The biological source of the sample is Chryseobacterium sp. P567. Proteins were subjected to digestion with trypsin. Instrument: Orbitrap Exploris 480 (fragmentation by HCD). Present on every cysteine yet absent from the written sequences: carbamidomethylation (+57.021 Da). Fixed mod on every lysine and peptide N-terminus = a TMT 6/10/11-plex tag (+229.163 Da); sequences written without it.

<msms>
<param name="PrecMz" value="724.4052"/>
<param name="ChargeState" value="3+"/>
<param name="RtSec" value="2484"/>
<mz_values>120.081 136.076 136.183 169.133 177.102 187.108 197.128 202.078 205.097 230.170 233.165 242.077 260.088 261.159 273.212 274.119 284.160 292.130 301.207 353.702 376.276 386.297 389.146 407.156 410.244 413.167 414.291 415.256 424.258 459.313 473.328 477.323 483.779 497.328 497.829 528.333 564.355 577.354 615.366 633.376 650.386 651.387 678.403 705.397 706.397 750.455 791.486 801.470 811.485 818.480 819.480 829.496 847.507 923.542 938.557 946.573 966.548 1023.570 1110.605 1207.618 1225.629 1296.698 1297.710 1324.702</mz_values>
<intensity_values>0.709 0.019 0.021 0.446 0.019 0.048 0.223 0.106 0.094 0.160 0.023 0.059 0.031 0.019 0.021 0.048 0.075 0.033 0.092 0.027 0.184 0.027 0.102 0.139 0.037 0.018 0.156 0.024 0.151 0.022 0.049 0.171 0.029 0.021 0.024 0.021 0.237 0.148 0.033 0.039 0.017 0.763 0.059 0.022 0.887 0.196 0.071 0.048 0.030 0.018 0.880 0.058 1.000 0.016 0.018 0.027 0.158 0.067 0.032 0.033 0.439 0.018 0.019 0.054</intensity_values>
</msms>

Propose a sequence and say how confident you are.
AIYEIFGSDVPVSSTK
Conf.: 99%

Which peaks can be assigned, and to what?
120.081: Imm-F
136.076: Imm-Y
169.133: internal VP-CO
177.102: internal FG-CO
187.108: internal VS
197.128: internal VP
205.097: internal FG
230.170: whole tag
233.165: internal IF-CO
242.077: internal GSD-H2O
260.088: internal GSD
261.159: internal IF
273.212: a1
274.119: internal FGS-H2O
284.160: internal PVS
292.130: internal FGS
301.207: b1
376.276: y1
386.297: a2
407.156: internal FGSD
414.291: b2
415.256: y6-H2O 2+
424.258: y6 2+
459.313: y2-H2O
477.323: y2
564.355: y3
577.354: b3
633.376: y4-H2O
651.387: y4
678.403: a4
706.397: b4
750.455: y5
791.486: a5
801.470: b5-H2O
819.480: b5
829.496: y6-H2O
847.507: y6
938.557: a6
946.573: y7
966.548: b6
1023.570: b7
1110.605: b8
1207.618: b9-H2O
1225.629: b9
1296.698: a10
1297.710: a10 iso1
1324.702: b10

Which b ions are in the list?
b1, b2, b3, b4, b5, b6, b7, b8, b9 and b10.

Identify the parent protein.
3-oxoacyl-[acyl-carrier-protein] synthase 1 (EU348_12945, A0A411DP12, Chryseobacterium indologenes), residues 314 to 329.

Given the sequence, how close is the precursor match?
Expected m/z 724.4049; deviation +0.5 ppm.

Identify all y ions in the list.
y1, y2, y3, y4, y5, y6 and y7.